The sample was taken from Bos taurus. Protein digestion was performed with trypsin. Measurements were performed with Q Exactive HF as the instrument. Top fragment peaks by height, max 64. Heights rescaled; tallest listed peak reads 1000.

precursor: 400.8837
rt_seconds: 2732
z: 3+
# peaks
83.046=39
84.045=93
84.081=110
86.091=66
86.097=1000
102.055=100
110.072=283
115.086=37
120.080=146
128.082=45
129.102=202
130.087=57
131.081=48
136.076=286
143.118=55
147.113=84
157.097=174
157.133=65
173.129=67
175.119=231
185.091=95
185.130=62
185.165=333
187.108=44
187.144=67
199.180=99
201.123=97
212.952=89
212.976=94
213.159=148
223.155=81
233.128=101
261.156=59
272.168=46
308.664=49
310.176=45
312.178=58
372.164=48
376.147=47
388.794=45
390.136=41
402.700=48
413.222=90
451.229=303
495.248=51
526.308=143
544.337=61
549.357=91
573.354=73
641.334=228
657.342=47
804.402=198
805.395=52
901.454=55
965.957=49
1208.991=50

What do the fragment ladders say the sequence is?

The precursor, m/z 400.8837 with charge state 3+, has neutral mass 1199.629 Da.

y ladder as read from the C-terminus, with water plus a proton (19.018) as the base:
y1 175.119: +156.101 = R
y2 312.178: +137.059 = H
y3 413.222: +101.044 = T
y4 526.308: +113.086 = L/I
y5 641.334: +115.026 = D
y6 804.402: +163.068 = Y
y7 901.454: +97.052 = P
End of the y ladder to MH+: 299.18 = a gap that could be L/I + W

The steps fix [gap 299.18]PYDLTHR, where a mass stands for residues that they leave open. Mass does not tell L from I, so L stands for either.

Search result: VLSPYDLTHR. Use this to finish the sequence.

299.18 = VLS (calculated 299.185)
Whole peptide: calculated 1199.630 Da, measured 1199.629.

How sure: 0.99
Ion assignments: imm L/I 86.097 | imm H 110.072 | imm Y 136.076 | int. SP-CO 157.097 | int. LS-CO 173.129 | y1 175.119 | int. SP 185.091 | a2 185.165 | int. LS 201.123 | b2 213.159 | y2 312.178 | int. PYD 376.147 | y6++ 402.700 | y3 413.222 | y7++ 451.229 | y4 526.308 | y5 641.334 | y6 804.402 | y7 901.454